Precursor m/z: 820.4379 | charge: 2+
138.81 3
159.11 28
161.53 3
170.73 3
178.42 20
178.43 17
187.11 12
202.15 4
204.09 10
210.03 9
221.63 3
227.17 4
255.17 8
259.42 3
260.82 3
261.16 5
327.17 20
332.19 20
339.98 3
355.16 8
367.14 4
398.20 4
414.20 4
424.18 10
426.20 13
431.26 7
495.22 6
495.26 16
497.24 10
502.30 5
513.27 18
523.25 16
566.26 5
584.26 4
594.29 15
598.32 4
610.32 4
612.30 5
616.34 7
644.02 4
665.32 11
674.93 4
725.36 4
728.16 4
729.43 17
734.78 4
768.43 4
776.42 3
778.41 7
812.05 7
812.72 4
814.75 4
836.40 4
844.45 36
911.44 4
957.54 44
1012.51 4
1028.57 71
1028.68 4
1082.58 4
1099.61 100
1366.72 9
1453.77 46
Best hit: SVSD[-18.0106]GIAALDLNAVANK (likely); alternatively SVS[-18.0106]DGIAALDLNAVANK (long shot)
The peaks do not settle the modification site.
Protein match: Apolipoprotein B-100 (APOB, P04114)
Protein positions: 3830-3846
Species: Homo sapiens
Precursor neutral mass: 1638.861 Da
Labelled peaks for the first candidate:
mz,ion
159.11,a2
187.11,b2
261.16,y2
332.19,y3
355.16,int(SD[-18.0106]GI)
414.20,int(DLNA)
431.26,y4
502.30,y5
523.25,b6-18
594.29,b7-18
612.30,b7
616.34,y6
665.32,b8-18
729.43,y7
778.41,b9-18
844.45,y8
911.44,b10
957.54,y9
1028.57,y10
1082.58,y11-17
1099.61,y11
1366.72,y14
1453.77,y15

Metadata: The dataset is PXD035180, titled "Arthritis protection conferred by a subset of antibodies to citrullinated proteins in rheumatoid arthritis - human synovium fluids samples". Sample species: Homo sapiens. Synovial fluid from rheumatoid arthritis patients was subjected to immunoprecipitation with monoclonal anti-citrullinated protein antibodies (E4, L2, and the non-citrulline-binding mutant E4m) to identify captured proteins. The sample: material: synovial fluid, immunoprecipitated; clinical group: rheumatoid arthritis. Enzyme used for proteolysis: trypsin. MS instrument: Orbitrap Fusion Lumos | fragmentation: HCD.